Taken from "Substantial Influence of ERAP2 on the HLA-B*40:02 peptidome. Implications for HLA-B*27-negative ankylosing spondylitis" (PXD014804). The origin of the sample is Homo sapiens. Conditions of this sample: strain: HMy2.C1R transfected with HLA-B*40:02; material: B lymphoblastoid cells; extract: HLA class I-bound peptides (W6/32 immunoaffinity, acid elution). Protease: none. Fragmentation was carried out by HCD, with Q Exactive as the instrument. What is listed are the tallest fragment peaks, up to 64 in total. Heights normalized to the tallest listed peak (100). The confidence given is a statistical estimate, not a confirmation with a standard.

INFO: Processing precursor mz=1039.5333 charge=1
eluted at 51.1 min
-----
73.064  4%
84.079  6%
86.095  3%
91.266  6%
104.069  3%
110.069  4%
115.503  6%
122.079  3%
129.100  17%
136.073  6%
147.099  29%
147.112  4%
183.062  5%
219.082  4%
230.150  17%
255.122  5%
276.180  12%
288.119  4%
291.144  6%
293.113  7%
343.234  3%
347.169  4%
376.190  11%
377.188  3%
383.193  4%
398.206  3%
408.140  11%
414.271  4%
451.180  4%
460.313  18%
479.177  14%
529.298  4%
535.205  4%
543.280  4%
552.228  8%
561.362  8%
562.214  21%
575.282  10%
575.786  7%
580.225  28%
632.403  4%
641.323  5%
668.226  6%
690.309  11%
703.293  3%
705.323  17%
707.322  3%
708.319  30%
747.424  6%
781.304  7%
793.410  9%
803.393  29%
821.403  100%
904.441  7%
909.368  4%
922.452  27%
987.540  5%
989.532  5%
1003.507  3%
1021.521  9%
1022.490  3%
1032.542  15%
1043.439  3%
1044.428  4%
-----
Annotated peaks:
y4: 460.313
y5 +T: 561.362
y6 +A: 632.403
y7 +D: 747.424
b2 +YE: 293.113
b3 +D: 408.140
b4 +A: 479.177
b5 +T: 580.225
b6 +K: 708.319
b7 +I: 821.403
b8 +T: 922.452
b5-H2O: 562.214
b6-H2O: 690.309
b7-H2O: 803.393
b8-H2O: 904.441
a4: 451.180
a5: 552.228
a7: 793.410
parent-H2O: 1021.521
int TK: 230.150
int DAT: 288.119
int TKI: 343.234
int ATKI: 414.271
K-NH3 immonium: 84.079
L/I immonium: 86.095
Peptide matches:
1. YEDATKITV, probability 99%
Formula: C46H74N10O17 | Theoretical neutral mass: 1038.5233 Da | Precursor error: +2.6 ppm | Intensity explained: 60% | Organism: Homo sapiens | Stretches of unproven order: Y1-E2